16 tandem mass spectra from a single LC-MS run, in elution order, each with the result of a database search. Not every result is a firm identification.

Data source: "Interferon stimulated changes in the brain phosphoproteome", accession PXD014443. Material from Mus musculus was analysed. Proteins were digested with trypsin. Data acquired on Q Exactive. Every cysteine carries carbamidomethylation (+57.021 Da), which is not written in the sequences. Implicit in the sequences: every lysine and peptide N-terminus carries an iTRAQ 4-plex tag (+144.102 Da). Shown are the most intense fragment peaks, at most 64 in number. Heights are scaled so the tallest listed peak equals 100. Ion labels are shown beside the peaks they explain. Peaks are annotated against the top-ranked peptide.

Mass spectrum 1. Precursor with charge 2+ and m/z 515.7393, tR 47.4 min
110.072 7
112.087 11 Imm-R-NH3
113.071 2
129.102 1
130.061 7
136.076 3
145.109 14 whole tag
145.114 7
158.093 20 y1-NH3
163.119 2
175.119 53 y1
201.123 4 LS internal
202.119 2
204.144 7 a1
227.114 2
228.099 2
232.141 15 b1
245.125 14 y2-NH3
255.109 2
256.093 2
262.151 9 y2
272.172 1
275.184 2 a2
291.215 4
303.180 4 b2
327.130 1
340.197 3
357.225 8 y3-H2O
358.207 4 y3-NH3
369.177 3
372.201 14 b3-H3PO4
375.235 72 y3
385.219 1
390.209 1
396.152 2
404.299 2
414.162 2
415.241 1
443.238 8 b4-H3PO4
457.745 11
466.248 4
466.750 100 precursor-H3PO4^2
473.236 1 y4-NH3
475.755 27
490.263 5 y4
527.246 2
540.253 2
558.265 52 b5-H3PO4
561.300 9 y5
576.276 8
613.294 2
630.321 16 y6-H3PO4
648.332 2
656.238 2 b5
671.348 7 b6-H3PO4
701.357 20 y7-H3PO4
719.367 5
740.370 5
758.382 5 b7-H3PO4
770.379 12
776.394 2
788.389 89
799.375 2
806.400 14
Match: SAS(+79.97)ADLSR, 99%
Chemical formula: C35[13C]3H68N12[15N]O18P
Intensity explained: 66%
Observed mass: 1029.464 Da
Order taken from the database: none

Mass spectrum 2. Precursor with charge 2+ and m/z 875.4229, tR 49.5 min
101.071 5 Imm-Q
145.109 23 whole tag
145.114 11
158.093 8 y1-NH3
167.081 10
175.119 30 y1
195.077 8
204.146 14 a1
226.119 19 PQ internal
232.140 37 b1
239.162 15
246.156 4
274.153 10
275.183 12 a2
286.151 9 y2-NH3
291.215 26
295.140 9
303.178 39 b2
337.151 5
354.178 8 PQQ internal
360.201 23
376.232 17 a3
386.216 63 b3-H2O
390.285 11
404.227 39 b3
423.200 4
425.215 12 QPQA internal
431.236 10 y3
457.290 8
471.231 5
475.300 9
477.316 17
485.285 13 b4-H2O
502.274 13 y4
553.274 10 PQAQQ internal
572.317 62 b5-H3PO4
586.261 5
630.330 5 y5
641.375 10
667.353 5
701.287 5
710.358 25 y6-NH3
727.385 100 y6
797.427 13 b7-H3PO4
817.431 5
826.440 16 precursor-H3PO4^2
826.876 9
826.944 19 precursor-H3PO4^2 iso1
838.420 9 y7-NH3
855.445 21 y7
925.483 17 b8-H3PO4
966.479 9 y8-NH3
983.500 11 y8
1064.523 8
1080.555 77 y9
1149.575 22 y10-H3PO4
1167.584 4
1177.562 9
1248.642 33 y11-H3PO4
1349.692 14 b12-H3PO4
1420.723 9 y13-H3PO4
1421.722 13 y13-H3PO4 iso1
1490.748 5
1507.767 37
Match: SATVS(+79.97)PQQPQAQQR, 99%
Chemical formula: C66[13C]3H117N23[15N]O27P
Intensity explained: 76%
Observed mass: 1748.831 Da
Order taken from the database: V4-S5

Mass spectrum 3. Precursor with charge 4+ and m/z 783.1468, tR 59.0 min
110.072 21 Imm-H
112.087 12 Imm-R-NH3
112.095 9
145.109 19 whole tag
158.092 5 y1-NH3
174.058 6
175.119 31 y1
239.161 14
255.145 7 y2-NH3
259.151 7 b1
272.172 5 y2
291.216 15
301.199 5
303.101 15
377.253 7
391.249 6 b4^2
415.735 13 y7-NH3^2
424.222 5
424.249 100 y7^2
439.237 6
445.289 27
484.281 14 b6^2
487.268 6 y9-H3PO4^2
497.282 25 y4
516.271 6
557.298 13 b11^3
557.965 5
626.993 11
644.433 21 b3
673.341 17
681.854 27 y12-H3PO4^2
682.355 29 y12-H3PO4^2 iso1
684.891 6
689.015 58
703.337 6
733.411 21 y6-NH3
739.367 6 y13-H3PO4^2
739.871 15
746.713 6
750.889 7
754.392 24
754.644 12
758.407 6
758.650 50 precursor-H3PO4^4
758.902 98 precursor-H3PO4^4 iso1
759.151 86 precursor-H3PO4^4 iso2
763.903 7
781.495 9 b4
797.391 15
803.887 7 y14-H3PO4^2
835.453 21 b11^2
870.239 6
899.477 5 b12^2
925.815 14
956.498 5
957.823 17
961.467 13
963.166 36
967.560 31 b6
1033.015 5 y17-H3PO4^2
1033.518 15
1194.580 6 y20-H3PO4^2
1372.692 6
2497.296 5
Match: NLKHADGEKEDQFNGS(+79.97)PPRPQPR, 99%
Chemical formula: C123[13C]9H210N40[15N]3O43P
Intensity explained: 62%
Observed mass: 3128.558 Da
Order taken from the database: L2-K3, A5-D6, G7-D11, F13-S16, P17-R19, P20-Q21

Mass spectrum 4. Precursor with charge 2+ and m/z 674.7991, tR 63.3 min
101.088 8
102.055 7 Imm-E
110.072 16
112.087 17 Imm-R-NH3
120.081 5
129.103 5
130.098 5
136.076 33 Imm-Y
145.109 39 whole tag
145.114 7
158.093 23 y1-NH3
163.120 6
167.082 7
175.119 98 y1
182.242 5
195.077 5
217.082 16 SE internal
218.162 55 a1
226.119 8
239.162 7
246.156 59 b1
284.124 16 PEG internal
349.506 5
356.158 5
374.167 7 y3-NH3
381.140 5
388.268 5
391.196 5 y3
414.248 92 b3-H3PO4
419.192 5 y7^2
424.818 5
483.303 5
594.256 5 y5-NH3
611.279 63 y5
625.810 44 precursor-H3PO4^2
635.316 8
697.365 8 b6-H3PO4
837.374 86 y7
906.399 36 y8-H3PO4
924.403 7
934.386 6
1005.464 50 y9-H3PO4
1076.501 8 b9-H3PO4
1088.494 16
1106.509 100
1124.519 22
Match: TVS(+79.97)PEGYSER, 99%
Chemical formula: C51[13C]3H86N14[15N]O23P
Intensity explained: 74%
Observed mass: 1347.584 Da
Order taken from the database: V2-S3, P4-E5, G6-Y7, S8-E9

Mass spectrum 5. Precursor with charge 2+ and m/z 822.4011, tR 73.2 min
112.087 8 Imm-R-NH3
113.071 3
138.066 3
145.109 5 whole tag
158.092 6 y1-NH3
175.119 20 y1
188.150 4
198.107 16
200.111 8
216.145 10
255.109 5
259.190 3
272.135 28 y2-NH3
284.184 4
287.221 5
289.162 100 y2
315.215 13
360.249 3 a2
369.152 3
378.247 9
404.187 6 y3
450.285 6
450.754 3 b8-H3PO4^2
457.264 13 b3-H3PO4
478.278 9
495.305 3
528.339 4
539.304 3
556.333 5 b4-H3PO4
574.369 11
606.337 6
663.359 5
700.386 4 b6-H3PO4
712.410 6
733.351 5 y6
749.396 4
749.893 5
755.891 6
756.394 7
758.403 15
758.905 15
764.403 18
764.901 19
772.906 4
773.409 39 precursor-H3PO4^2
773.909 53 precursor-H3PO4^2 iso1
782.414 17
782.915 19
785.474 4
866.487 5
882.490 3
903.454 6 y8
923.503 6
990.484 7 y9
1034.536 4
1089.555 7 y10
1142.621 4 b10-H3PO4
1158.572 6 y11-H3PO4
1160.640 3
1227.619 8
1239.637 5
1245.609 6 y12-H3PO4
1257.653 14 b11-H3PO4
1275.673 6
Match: RSS(+79.97)VSGISLEDNR, 85%; RS(+79.97)SVSGISLEDNR, 10%
Chemical formula: C60[13C]3H111N21[15N]O27P
Intensity explained: 52%
Observed mass: 1642.788 Da
Order taken from the database: R1-S3, G6-I7, S8-E10

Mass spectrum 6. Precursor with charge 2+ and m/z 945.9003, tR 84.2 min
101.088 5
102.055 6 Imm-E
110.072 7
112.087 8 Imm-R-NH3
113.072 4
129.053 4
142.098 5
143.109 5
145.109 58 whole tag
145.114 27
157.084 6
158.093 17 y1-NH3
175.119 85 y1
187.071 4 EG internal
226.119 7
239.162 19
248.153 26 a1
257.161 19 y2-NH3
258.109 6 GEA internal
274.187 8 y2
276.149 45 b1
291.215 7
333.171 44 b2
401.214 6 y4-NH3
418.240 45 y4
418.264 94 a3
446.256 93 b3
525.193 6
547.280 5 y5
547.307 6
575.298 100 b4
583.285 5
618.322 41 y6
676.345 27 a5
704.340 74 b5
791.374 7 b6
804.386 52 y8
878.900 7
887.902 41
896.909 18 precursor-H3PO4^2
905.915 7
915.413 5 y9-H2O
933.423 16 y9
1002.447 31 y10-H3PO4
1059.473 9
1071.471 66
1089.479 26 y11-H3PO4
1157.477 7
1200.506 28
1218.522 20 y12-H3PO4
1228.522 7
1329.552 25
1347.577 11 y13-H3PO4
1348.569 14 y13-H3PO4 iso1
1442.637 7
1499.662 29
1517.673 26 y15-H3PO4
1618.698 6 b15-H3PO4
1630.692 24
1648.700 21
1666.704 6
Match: MGLEESS(+79.97)EGEAEGSVR, 99%
Chemical formula: C69[13C]3H120N20[15N]O34PS
Intensity explained: 72%
Observed mass: 1889.786 Da
Order taken from the database: G9-E10, G13-S14

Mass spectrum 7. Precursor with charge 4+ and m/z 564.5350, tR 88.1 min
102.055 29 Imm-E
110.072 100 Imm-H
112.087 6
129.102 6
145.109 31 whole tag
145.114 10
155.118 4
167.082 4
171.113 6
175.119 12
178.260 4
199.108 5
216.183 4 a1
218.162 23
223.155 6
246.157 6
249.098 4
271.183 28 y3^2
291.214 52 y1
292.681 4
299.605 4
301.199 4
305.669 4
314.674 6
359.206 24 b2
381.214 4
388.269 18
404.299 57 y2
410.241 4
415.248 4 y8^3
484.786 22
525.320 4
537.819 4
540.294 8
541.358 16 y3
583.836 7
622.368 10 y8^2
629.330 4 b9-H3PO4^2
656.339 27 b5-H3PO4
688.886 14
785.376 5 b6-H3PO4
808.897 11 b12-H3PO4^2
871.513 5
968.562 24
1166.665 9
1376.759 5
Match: VDLS(+79.97)DEEAKETEHLK, 99%
Chemical formula: C85[13C]9H156N22[15N]3O36P
Intensity explained: 62%
Observed mass: 2254.111 Da
Order taken from the database: V1-D2, L3-E7, A8-E12

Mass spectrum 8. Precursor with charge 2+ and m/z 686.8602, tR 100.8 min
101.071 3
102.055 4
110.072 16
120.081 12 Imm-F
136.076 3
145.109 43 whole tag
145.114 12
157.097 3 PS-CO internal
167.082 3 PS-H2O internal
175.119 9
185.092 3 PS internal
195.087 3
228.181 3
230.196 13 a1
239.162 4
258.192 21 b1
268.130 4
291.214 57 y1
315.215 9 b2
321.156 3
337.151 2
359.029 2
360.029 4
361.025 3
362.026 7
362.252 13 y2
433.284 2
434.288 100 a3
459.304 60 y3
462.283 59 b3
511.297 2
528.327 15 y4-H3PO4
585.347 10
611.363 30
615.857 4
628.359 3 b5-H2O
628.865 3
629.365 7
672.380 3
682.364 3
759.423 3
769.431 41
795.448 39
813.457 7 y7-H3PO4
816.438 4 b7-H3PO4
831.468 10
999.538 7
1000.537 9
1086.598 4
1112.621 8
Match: IGFPSTS(+79.97)PAK, 95%
Chemical formula: C54[13C]6H98N13[15N]2O19P
Intensity explained: 61%
Observed mass: 1371.706 Da
Order taken from the database: P4-S7

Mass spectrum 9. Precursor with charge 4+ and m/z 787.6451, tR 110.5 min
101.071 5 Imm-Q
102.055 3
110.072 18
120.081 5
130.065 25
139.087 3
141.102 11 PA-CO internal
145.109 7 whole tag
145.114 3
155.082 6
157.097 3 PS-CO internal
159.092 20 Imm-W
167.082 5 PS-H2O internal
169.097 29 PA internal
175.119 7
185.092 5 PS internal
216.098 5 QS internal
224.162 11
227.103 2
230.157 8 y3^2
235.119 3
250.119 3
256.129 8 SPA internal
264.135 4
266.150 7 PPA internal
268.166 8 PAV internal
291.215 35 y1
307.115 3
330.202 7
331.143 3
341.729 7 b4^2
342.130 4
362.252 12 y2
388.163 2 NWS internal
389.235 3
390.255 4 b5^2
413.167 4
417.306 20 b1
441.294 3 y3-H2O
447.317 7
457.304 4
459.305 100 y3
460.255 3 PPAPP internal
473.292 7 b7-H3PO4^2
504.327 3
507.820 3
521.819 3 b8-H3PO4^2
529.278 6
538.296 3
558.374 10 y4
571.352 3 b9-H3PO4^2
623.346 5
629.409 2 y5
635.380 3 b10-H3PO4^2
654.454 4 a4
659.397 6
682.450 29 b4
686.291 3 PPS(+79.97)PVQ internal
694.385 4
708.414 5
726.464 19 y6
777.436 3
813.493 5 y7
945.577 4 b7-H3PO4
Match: KPPAPPS(+79.97)PVQSQS(+79.97)PSTNWSPAVPAK, 65%; KPPAPPS(+79.97)PVQSQSPS(+79.97)TNWSPAVPAK, 15%; KPPAPPS(+79.97)PVQS(+79.97)QSPSTNWSPAVPAK, 10%; KPPAPPS(+79.97)PVQSQSPST(+79.97)NWSPAVPAK, 10%
Observed mass: 3146.551 Da

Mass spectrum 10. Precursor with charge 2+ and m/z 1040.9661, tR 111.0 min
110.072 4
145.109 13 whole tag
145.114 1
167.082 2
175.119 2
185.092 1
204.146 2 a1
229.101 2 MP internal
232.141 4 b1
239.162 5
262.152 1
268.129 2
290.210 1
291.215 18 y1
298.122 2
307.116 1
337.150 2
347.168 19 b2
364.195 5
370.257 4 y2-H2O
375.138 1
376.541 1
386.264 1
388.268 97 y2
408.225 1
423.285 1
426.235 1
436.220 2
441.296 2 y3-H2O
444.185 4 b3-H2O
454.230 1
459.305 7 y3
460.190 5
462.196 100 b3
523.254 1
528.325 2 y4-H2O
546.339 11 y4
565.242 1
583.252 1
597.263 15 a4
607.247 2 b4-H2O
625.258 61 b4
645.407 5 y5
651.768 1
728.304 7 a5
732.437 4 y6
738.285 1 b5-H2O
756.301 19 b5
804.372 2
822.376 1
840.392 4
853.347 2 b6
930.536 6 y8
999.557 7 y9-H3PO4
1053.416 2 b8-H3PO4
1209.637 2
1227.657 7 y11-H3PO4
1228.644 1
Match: SDDYMPMS(+79.97)PTSVSAPK, 99%
Chemical formula: C80[13C]6H138N19[15N]2O32PS2
Intensity explained: 87%
Observed mass: 2079.918 Da
Order taken from the database: M7-S8, P9-T10

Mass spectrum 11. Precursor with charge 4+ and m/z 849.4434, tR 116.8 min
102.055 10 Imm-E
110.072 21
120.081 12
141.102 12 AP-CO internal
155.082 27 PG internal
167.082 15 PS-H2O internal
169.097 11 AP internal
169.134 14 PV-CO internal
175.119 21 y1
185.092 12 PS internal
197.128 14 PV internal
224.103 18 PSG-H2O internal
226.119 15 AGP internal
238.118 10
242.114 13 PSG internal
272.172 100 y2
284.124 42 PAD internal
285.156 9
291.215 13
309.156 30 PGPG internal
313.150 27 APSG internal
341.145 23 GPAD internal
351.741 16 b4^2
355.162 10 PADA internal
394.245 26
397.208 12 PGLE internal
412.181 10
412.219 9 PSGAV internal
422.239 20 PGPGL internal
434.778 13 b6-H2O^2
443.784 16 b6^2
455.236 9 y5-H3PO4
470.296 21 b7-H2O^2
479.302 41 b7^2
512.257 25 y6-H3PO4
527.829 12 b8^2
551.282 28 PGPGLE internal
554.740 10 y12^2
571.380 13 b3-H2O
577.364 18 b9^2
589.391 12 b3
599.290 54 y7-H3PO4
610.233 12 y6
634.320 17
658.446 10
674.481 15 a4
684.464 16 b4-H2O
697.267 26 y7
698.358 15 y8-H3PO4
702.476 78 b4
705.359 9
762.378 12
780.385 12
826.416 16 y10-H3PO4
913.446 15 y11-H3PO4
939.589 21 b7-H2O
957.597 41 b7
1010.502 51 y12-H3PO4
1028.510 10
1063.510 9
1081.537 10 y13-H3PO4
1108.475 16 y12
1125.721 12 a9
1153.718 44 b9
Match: KATLPSAPVPGPGLETAGPADAPSGAVSGGGS(+79.97)PR, 90%
Chemical formula: C138[13C]6H237N40[15N]2O50P
Intensity explained: 86%
Observed mass: 3393.744 Da
Order taken from the database: K1-T3, P5-S6, P10-A22, P23-V27, G29-S32

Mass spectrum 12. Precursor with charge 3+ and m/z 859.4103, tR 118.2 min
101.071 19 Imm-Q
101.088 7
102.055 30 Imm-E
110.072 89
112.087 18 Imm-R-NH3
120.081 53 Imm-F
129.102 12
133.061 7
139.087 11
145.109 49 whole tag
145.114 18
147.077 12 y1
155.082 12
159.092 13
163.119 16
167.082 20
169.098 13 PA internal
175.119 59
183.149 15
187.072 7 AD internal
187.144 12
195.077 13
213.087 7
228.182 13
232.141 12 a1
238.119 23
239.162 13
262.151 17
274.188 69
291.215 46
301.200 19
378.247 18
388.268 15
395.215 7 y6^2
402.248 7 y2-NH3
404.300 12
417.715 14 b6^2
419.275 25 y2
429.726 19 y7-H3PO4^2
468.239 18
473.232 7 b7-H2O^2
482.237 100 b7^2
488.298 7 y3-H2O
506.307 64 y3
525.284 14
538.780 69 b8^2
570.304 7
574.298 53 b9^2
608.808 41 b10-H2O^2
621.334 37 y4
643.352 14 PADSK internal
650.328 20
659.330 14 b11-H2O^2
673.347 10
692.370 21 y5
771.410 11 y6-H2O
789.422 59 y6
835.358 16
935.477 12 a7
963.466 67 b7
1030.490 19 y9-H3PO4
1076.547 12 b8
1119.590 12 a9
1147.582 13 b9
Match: DRPSFSEIASTLGDS(+79.97)PADSKQ, 85%; DRPSFSEIAS(+79.97)TLGDSPADSKQ, 10%
Chemical formula: C100[13C]6H171N28[15N]2O42P
Intensity explained: 59%
Observed mass: 2575.209 Da
Order taken from the database: D1-S6, S10-S15

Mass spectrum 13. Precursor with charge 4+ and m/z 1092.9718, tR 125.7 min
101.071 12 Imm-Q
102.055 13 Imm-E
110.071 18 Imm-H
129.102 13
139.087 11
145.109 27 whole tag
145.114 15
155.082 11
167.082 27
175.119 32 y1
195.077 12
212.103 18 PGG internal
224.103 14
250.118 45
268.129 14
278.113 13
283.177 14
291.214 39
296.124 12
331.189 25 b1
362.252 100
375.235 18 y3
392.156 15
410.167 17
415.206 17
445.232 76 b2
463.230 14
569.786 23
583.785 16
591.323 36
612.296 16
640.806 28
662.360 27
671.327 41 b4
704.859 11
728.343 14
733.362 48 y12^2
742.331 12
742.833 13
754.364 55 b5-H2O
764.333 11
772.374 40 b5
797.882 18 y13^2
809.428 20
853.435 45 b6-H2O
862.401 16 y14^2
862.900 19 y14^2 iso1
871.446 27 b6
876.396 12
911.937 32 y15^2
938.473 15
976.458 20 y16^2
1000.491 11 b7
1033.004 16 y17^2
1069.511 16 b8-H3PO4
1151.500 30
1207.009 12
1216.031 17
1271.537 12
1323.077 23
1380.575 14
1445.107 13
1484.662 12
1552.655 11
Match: WNPETVES(+79.97)PGGVEDS(+79.97)QQCLEVEEGPEREQHQESLR, 90%
Chemical formula: C172[13C]3H272N51[15N]O73P2S
Intensity explained: 44%
Observed mass: 4367.858 Da
Order taken from the database: P3-E4, S8-C18, G24-E32, S33-L34

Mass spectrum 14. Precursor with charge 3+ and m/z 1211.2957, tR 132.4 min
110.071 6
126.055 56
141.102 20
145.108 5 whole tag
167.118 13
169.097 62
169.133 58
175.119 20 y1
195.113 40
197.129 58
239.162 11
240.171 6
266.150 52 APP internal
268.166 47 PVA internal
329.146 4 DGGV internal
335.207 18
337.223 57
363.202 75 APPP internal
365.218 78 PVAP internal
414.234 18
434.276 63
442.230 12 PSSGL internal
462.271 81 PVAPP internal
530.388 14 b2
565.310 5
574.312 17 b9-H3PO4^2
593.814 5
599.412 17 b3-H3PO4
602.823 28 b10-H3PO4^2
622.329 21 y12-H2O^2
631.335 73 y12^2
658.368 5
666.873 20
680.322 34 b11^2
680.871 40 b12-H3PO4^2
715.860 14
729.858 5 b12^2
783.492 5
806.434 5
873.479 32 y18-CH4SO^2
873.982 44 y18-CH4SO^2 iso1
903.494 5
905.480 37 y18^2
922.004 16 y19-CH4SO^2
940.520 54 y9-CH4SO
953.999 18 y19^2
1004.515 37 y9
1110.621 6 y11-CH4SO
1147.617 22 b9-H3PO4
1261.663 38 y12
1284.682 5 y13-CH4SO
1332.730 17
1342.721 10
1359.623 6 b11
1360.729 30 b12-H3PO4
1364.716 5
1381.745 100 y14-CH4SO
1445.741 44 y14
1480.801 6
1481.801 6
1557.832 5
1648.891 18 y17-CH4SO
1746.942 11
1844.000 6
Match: KLS(+79.97)TTGSSDGGVPVAPPPAVPSSGLPASVM(+15.99)TNIR, 40%; KLSTTGS(+79.97)SDGGVPVAPPPAVPSSGLPASVM(+15.99)TNIR, 15%; KLSTTGSS(+79.97)DGGVPVAPPPAVPSSGLPASVM(+15.99)TNIR, 15%; KLSTT(+79.97)GSSDGGVPVAPPPAVPSSGLPASVM(+15.99)TNIR, 10%
Observed mass: 3630.865 Da

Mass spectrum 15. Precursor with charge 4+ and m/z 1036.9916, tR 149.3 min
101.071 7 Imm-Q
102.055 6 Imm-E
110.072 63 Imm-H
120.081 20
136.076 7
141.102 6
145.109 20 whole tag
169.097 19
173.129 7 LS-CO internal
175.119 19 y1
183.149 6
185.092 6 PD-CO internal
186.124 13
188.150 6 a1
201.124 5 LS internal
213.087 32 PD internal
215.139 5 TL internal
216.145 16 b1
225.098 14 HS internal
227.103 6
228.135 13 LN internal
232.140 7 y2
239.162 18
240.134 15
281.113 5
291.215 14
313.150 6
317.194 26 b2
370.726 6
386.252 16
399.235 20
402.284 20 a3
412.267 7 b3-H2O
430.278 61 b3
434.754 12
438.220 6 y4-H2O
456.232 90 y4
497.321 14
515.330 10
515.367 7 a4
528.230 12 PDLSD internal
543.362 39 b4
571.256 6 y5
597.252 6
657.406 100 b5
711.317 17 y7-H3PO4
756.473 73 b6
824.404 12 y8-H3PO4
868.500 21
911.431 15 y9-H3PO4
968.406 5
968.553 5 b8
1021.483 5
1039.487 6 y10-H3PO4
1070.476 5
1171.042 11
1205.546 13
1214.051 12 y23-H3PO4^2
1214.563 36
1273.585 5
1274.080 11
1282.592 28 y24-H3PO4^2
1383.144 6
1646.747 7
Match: ATLLNVPDLSDSIHSANASERDDISEIQSLAS(+79.97)DHSGR, 98%
Chemical formula: C165[13C]3H275N51[15N]O68P
Intensity explained: 69%
Observed mass: 4143.937 Da
Order taken from the database: P7-D8, L9-S32, H34-S35

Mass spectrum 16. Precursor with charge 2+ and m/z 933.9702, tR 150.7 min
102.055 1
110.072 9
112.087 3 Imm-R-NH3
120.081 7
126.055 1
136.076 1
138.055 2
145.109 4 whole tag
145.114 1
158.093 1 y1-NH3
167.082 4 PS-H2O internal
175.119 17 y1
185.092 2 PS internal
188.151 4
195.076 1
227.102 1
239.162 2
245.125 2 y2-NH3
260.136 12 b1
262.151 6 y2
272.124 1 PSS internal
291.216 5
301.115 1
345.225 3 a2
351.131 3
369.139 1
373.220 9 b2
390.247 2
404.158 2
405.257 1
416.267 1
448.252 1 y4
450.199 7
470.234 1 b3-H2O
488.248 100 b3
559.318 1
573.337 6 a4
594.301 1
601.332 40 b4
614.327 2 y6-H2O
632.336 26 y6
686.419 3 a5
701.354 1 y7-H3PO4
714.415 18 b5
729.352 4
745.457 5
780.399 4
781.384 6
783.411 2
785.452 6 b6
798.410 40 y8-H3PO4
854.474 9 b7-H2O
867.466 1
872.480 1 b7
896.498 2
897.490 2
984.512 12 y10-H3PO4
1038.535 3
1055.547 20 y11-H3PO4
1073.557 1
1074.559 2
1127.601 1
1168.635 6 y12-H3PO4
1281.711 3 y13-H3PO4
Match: DLDLLASVPS(+79.97)PSSVSR, 98%
Chemical formula: C74[13C]3H132N20[15N]O30P
Intensity explained: 80%
Observed mass: 1865.926 Da
Order taken from the database: V8-S10, P11-S12, S13-V14